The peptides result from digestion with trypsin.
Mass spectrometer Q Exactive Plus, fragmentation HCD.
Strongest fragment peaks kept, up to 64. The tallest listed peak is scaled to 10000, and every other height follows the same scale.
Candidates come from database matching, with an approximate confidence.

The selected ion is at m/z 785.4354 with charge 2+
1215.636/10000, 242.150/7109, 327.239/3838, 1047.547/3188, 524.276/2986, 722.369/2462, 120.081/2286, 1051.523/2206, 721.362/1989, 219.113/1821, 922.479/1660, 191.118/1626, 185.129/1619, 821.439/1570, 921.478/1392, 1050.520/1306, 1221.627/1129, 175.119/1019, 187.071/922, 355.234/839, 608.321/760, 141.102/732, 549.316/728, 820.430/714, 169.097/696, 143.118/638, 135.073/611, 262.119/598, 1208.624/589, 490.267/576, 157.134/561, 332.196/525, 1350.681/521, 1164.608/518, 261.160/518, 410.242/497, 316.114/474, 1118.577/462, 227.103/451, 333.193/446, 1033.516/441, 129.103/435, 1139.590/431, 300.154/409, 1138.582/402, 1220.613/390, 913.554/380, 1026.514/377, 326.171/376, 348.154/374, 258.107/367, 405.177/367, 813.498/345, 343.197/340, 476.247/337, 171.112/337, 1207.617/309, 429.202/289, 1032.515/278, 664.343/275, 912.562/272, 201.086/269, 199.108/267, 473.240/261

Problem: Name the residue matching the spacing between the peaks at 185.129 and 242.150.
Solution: The gap amounts to 57.021; the matching residue is glycine (G) at residue mass 57.021.

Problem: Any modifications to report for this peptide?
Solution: Negative.

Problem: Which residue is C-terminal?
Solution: That is arginine (R).

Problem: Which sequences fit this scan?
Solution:
#1 IAGLPAPEVFVTAER (secure)

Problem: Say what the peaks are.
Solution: 175.119 is y1, 476.247 is y4, 1047.547 is y9, 524.276 is y9 2+, 1118.577 is y10, 1215.636 is y11, 608.321 is y11 2+, 185.129 is b2, 242.150 is b3, 355.234 is b4, 157.134 is a2, 327.239 is a4, 141.102 is internal PA-CO, 143.118 is internal GL-CO, 169.097 is internal PA, 171.112 is internal GL, 199.108 is internal PE-CO, 201.086 is internal AE, 227.103 is internal PE, 326.171 is internal PEV, 473.240 is internal PEVF, 120.081 is imm. F

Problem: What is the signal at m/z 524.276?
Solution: At m/z 524.276: y9 2+, corresponding to the last 9 residues (PEVFVTAER), charge 2+.

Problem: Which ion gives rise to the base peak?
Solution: Peak m/z 1215.636 -> y11: the last 11 residues (PAPEVFVTAER), charge 1+.

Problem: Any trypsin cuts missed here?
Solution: Zero missed sites.

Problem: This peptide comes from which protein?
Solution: Hexitol phosphatase A (hxpA, P77625), residues 119 to 133.